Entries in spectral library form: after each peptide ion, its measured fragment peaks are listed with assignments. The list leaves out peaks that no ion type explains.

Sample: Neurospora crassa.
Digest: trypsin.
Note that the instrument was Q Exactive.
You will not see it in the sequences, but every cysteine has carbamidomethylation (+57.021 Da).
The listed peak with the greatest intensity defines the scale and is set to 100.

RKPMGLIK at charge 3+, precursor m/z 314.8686
mass: 104.053 | relInt: 19 | id: imm(M)
mass: 112.088 | relInt: 7 | id: imm(R-NH3)
mass: 129.103 | relInt: 100 | id: y1-H2O
mass: 130.087 | relInt: 66 | id: y1-NH3
mass: 143.105 | relInt: 3 | id: b2^2
mass: 147.113 | relInt: 55 | id: y1
mass: 260.197 | relInt: 15 | id: y2
mass: 268.177 | relInt: 15 | id: b2-NH3
mass: 285.204 | relInt: 20 | id: b2
mass: 286.120 | relInt: 4 | id: int. PMG
mass: 302.153 | relInt: 8 | id: int. MGL
mass: 309.191 | relInt: 4 | id: prec-NH3^3
mass: 430.302 | relInt: 15 | id: y4
mass: 570.316 | relInt: 18 | id: b5
mass: 655.406 | relInt: 38 | id: a6
mass: 683.400 | relInt: 7 | id: b6
Reliability: 99%

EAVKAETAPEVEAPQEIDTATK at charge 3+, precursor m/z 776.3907
mass: 101.071 | relInt: 12 | id: imm(Q)
mass: 102.055 | relInt: 14 | id: a1
mass: 129.102 | relInt: 41 | id: y1-H2O
mass: 147.113 | relInt: 27 | id: y1
mass: 173.093 | relInt: 15 | id: a2
mass: 199.107 | relInt: 22 | id: int. PE-CO
mass: 201.087 | relInt: 17 | id: b2
mass: 226.119 | relInt: 36 | id: int. PQ
mass: 227.103 | relInt: 90 | id: int. PE
mass: 229.119 | relInt: 22 | id: int. EV
mass: 248.161 | relInt: 20 | id: y2
mass: 300.156 | relInt: 13 | id: b3
mass: 326.172 | relInt: 29 | id: int. PEV
mass: 355.162 | relInt: 42 | id: int. PQE
mass: 373.172 | relInt: 11 | id: int. AETA
mass: 420.246 | relInt: 36 | id: y4
mass: 455.215 | relInt: 21 | id: int. PEVE
mass: 468.249 | relInt: 18 | id: int. PQEI
mass: 493.247 | relInt: 11 | id: y9-NH3^2
mass: 501.758 | relInt: 57 | id: y9^2
mass: 535.271 | relInt: 29 | id: y5
mass: 648.361 | relInt: 25 | id: y6
mass: 759.393 | relInt: 29 | id: y7-H2O
mass: 782.401 | relInt: 32 | id: b8-H2O
mass: 800.417 | relInt: 57 | id: b8
mass: 888.428 | relInt: 16 | id: y8-NH3
mass: 905.452 | relInt: 12 | id: y8
mass: 1002.511 | relInt: 100 | id: y9
mass: 1008.488 | relInt: 16 | id: b10-H2O
mass: 1026.509 | relInt: 53 | id: b10
mass: 1073.547 | relInt: 22 | id: y10
mass: 1202.580 | relInt: 13 | id: y11
Reliability: 99%